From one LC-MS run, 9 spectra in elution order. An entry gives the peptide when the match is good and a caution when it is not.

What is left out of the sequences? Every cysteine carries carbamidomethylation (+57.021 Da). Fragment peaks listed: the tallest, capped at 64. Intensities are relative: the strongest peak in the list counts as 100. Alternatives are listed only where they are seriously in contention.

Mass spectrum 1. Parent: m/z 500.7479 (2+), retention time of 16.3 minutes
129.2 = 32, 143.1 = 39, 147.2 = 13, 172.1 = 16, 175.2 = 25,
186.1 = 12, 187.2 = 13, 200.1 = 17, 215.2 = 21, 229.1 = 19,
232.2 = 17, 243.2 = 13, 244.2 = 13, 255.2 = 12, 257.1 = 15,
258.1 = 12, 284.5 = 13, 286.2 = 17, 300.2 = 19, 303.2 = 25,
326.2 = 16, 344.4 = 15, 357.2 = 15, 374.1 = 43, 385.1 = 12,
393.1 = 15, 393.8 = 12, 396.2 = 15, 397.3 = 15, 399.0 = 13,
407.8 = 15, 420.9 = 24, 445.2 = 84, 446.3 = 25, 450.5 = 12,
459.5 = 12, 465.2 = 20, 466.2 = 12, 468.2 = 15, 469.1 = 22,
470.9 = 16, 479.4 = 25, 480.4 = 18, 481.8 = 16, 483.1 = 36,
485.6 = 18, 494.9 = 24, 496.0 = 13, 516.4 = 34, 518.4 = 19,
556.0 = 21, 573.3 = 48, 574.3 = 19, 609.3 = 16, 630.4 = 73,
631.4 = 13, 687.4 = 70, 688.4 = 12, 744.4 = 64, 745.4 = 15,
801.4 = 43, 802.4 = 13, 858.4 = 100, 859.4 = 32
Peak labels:
- 143.1: b2
- 172.1: a3
- 175.2: y1
- 200.1: b3
- 229.1: a4
- 232.2: y2
- 257.1: b4
- 286.2: a5 or y3-NH3
- 303.2: y3
- 344.4: y9(2+)
- 357.2: y4-NH3
- 374.1: y4
- 445.2: y5
- 446.3: y5 13C
- 465.2: y13(2+)
- 516.4: y6
- 573.3: y7
- 574.3: y7 13C
- 609.3: b10-H2O
- 630.4: y8
- 631.4: y8 13C
- 687.4: y9
- 688.4: y9 13C
- 744.4: y10
- 745.4: y10 13C
- 801.4: y11
- 802.4: y11 13C
- 858.4: y12
- 859.4: y12 13C
Interpretation: AAGGGGGGAAAAGR (99%)

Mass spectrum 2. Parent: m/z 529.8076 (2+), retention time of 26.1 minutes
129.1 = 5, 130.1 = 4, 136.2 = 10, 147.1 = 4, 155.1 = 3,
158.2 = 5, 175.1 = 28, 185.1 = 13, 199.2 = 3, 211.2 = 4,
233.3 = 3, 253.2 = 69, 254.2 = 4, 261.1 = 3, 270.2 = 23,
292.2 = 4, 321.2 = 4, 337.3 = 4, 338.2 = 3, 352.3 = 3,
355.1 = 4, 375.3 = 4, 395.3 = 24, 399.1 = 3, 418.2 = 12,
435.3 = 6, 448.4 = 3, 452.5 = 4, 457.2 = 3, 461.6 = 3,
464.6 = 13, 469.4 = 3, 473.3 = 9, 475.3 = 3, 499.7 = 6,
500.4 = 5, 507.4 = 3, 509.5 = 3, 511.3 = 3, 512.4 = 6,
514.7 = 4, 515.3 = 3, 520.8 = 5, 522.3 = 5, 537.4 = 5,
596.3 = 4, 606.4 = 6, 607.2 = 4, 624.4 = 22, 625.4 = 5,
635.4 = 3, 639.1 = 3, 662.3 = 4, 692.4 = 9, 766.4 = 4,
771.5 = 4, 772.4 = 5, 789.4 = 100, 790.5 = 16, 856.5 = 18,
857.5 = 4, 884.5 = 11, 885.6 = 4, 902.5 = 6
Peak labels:
- 136.2: Y immonium
- 158.2: y1-NH3
- 175.1: y1
- 253.2: b2-NH3
- 270.2: b2
- 321.2: y2-NH3
- 395.3: y7(2+)
- 418.2: y3-NH3
- 435.3: y3
- 473.3: y8(2+)
- 522.3: y4
- 537.4: b5
- 606.4: b6-H2O
- 624.4: b6
- 625.4: b6 13C
- 635.4: y5
- 692.4: y6
- 771.5: y7-H2O
- 772.4: y7-NH3
- 789.4: y7
- 790.5: y7 13C
- 856.5: a8
- 884.5: b8
- 885.6: b8 13C
Interpretation: IRPGLSPYR (99%)

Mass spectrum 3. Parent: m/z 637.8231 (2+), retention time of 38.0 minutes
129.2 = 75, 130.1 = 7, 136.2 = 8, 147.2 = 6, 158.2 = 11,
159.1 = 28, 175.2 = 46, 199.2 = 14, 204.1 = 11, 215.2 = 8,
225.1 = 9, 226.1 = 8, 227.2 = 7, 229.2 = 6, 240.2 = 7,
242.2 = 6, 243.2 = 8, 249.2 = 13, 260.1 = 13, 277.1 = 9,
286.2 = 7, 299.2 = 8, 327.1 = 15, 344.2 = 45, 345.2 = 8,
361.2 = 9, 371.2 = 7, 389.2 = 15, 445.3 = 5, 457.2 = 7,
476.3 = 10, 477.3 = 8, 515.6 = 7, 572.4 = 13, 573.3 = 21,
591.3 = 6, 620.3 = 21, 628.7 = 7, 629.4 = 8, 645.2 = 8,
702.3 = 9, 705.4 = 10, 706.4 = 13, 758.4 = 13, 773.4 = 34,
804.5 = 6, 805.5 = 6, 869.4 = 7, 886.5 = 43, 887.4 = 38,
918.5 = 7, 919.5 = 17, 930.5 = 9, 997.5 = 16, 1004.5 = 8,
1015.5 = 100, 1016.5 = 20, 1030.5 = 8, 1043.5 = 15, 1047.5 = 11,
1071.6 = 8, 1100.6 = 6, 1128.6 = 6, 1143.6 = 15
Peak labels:
- 129.2: y1-H2O
- 136.2: Y immonium
- 147.2: y1
- 204.1: y2
- 242.2: b2-H2O
- 243.2: b2-NH3
- 260.1: b2
- 299.2: y3-H2O
- 361.2: a3
- 371.2: b3-H2O
- 389.2: b3
- 572.4: y10(2+)
- 573.3: b5
- 702.3: y6
- 706.4: b6-H2O
- 773.4: y7
- 869.4: y8-NH3
- 886.5: y8
- 997.5: y9-H2O
- 1015.5: y9
- 1016.5: y9 13C
- 1043.5: a9
- 1071.6: b9
- 1100.6: a10
- 1128.6: b10
- 1143.6: y10
Interpretation: MKEIAEAYLGK, carrying a sodium ion in place of a proton (+21.982 Da) at an undetermined site (90%)

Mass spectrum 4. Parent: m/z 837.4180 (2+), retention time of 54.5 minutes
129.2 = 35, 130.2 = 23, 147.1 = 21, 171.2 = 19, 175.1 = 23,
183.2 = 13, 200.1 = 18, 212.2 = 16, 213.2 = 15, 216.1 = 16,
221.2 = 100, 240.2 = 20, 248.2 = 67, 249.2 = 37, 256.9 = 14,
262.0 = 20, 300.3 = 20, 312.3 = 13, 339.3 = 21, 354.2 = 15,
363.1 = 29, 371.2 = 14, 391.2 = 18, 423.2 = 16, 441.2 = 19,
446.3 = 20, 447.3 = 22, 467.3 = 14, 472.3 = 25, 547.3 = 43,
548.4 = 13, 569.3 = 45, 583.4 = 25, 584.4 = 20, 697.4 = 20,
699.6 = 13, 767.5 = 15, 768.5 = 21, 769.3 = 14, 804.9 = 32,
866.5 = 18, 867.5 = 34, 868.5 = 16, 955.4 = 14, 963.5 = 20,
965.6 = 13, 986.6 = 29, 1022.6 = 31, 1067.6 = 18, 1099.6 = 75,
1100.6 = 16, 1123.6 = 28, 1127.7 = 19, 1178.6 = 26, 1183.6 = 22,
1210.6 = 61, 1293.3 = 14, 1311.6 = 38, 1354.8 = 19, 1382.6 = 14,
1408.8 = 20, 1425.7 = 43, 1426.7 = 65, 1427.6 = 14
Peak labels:
- 129.2: y1-H2O
- 147.1: y1
- 221.2: a2
- 248.2: y2
- 363.1: b3
- 446.3: b4-H2O
- 447.3: b4-NH3
- 472.3: y4
- 569.3: y5
- 965.6: y9
- 1022.6: y10
- 1123.6: y11
- 1210.6: y12
- 1311.6: y13
- 1425.7: y14
- 1426.7: b14
- 1427.6: b14 13C
Interpretation: TFNTSTGGLLLPSDTK plus a sodium ion in place of a proton (+21.982 Da), site not determined (90%)

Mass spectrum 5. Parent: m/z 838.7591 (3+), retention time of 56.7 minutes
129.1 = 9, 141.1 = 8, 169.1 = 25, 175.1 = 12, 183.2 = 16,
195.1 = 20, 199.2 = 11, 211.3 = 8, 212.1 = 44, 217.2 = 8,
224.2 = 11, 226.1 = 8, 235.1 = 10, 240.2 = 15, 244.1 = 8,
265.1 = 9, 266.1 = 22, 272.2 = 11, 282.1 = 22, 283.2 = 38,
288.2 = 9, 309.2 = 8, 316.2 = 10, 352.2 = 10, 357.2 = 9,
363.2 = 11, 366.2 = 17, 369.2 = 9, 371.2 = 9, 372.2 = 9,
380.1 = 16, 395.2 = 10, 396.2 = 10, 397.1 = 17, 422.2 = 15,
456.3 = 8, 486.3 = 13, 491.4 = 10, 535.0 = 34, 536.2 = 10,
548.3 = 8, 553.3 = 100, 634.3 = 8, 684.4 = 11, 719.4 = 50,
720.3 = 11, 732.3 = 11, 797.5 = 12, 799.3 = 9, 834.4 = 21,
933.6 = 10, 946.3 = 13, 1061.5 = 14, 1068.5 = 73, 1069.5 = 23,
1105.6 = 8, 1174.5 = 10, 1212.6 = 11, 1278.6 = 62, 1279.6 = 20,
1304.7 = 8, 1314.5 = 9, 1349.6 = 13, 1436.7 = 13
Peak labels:
- 175.1: y1
- 195.1: b2-NH3
- 199.2: b4(2+)
- 212.1: b2
- 265.1: b3-H2O
- 266.1: b3-NH3
- 272.2: y2
- 283.2: b3
- 380.1: b4-NH3
- 397.1: b4
- 486.3: y8(2+)
- 535.0: y9(2+)
- 548.3: y4
- 719.4: y6
- 720.3: y6 13C
- 834.4: y7
- 1061.5: b11-NH3
- 1068.5: y9
- 1069.5: y9 13C
- 1278.6: y11
- 1279.6: y11 13C
- 1349.6: y12
- 1436.7: y13
Interpretation: NPANPAILSEASAPIPHDGNLYPR (99%)

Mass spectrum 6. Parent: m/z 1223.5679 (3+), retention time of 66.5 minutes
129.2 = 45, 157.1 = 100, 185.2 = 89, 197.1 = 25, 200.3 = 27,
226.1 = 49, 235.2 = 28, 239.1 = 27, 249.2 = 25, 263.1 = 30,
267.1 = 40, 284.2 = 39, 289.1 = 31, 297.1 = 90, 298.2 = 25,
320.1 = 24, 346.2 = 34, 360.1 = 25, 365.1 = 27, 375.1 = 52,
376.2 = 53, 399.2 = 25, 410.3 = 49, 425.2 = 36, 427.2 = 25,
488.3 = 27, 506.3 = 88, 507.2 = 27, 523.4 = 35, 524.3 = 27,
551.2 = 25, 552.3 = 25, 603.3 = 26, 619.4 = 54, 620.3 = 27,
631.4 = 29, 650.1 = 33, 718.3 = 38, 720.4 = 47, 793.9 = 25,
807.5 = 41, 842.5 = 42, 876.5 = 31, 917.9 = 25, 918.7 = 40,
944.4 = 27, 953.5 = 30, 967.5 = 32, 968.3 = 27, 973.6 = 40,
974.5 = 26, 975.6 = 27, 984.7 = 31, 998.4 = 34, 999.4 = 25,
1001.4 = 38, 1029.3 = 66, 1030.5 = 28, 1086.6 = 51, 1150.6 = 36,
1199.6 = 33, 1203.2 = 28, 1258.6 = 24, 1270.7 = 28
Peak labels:
- 129.2: y1-H2O
- 157.1: a2
- 185.2: b2
- 284.2: b3
- 346.2: y3
- 399.2: b4
- 488.3: y4-H2O
- 506.3: y4
- 507.2: y4 13C
- 619.4: y5
- 620.3: y5 13C
- 718.3: y6
- 918.7: b16(2+)
- 998.4: b17(2+)
- 1029.3: b9
- 1030.5: b9 13C
- 1150.6: y10
- 1199.6: y31(3+)
- 1203.2: b21(2+)
Interpretation: AIVDCGFEHPSEVQHECIPQAILGM(ox)DVLCQAK selected as M+1 (90%)

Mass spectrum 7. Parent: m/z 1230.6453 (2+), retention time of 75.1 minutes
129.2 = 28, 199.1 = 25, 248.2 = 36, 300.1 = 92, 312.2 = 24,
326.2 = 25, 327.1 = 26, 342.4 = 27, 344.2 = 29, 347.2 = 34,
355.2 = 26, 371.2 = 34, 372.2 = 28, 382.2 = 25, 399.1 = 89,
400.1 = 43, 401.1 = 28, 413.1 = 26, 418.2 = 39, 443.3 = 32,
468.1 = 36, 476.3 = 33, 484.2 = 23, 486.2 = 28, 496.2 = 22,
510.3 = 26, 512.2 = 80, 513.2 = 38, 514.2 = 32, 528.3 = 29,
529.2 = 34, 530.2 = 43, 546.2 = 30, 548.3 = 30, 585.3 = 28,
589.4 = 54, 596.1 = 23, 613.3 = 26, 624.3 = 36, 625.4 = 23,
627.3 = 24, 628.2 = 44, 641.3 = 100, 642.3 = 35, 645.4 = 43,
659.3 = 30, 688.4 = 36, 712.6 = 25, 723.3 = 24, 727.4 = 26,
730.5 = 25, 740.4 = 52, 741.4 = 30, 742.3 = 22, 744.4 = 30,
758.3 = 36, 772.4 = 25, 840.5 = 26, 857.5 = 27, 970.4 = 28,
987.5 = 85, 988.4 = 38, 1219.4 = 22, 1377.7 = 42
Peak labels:
- 129.2: y1-H2O
- 248.2: y2
- 347.2: y3
- 413.1: b4-NH3
- 476.3: y4
- 589.4: y5
- 641.3: b6-H2O
- 642.3: b6-H2O 13C
- 659.3: b6
- 688.4: y6
- 730.5: a7
- 740.4: b7-H2O
- 741.4: b7-H2O 13C
- 758.3: b7
- 840.5: b8-NH3
- 857.5: b8
- 970.4: b9
- 987.5: y9
- 988.4: y9 13C
- 1219.4: y11
- 1377.7: y13
Interpretation: LN(deam)SNTQVVLLSATMPSDVLEVTK (75%); or LNSNTQ(deam)VVLLSATMPSDVLEVTK (15%); or LNSN(deam)TQVVLLSATMPSDVLEVTK (10%)
The site of the modification is ambiguous.

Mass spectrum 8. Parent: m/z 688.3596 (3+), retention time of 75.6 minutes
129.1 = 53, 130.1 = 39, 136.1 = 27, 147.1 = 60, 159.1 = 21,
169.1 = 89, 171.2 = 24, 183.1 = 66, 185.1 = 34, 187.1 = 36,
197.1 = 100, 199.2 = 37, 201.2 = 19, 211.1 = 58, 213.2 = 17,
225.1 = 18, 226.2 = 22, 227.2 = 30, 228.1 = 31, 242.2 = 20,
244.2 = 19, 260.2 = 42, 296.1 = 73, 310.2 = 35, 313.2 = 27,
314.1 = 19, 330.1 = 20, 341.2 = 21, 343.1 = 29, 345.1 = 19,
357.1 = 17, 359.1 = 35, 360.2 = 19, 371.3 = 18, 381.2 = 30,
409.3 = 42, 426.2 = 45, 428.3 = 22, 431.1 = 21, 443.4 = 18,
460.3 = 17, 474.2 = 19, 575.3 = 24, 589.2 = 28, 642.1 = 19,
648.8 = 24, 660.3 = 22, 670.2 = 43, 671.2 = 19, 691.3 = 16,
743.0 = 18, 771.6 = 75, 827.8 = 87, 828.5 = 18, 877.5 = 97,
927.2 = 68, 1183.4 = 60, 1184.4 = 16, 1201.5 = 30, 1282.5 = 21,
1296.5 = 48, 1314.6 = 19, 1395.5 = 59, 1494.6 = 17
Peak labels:
- 129.1: y1-H2O
- 147.1: y1
- 183.1: a2
- 211.1: b2
- 242.2: y2-H2O
- 260.2: y2
- 310.2: b3
- 313.2: y5(2+)
- 341.2: y3-H2O
- 359.1: y3
- 409.3: b4
- 474.2: y4
- 648.8: y11-H2O(2+)
- 743.0: y13(2+)
- 771.6: y14(2+)
- 827.8: y15(2+)
- 877.5: y16(2+)
- 927.2: y17(2+)
- 1201.5: y10
- 1314.6: y11
Interpretation: LPVVIGGLLDVDCSEDVIK + a sodium ion in place of a proton (+21.982 Da) (site open) (90%)

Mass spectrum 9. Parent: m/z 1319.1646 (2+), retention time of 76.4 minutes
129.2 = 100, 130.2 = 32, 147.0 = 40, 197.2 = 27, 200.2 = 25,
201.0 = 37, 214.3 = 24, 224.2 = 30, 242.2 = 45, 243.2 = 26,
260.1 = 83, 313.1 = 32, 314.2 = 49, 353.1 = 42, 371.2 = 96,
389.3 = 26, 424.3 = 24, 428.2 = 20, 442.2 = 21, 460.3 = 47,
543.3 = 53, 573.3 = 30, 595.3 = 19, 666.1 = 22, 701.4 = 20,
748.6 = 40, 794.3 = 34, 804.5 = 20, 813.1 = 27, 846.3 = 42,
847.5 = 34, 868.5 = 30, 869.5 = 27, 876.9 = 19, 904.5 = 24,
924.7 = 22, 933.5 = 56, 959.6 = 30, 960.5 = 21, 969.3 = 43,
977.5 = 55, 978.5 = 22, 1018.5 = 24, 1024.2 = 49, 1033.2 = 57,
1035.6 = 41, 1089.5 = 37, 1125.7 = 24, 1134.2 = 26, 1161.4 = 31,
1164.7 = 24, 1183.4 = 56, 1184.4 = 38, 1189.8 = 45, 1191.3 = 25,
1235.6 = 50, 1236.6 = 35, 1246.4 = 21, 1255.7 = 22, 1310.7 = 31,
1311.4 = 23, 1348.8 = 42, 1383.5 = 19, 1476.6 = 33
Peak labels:
- 129.2: y1-H2O
- 147.0: y1
- 214.3: a2
- 224.2: b2-H2O
- 242.2: b2
- 260.1: y2
- 353.1: b3-H2O
- 371.2: b3
- 389.3: y3
- 428.2: b4
- 442.2: y4-H2O
- 460.3: y4
- 543.3: b5
- 573.3: y5
- 701.4: y6
- 813.1: b15(2+)
- 846.3: b8
- 933.5: b17(2+)
- 959.6: b9
- 960.5: b9 13C
- 1018.5: a10
- 1033.2: b19(2+)
- 1089.5: b20(2+)
- 1134.2: y21(2+)
- 1161.4: b11
- 1164.7: y10
- 1189.8: b22(2+) or y22-H2O(2+)
- 1235.6: y11
- 1236.6: y11 13C
- 1348.8: y12
- 1476.6: y13
Interpretation: KLEGDSTDLSDQIAELQAQIAELK plus a sodium ion in place of a proton (+21.982 Da), site not determined (90%)

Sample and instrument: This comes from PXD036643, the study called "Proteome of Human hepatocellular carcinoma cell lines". The origin of the sample is Homo sapiens. Proteomic profiling of nine commonly used hepatocellular carcinoma cell lines, with each cell line's digest fractionated by high-pH reversed-phase chromatography into six fractions and analysed by data-dependent LC-MS/MS. The aim is a proteome overview of the cell lines and a spectral library for DIA quantification. The runs here are the six fractions of one replicate of the HCCLM3 cell line. Recorded for this sample: run type: fraction series; strain: HCCLM3; material: cultured cells; health: hepatocellular carcinoma; medium: DMEM with 10% fetal bovine serum; extract: whole-cell lysate tryptic peptides, high-pH reversed-phase fractionated; fraction: 5. The sample was digested using trypsin. Fragmentation by HCD; spectra measured on Q Exactive HF. MS2 resolution: low (0.5 m/z tolerance).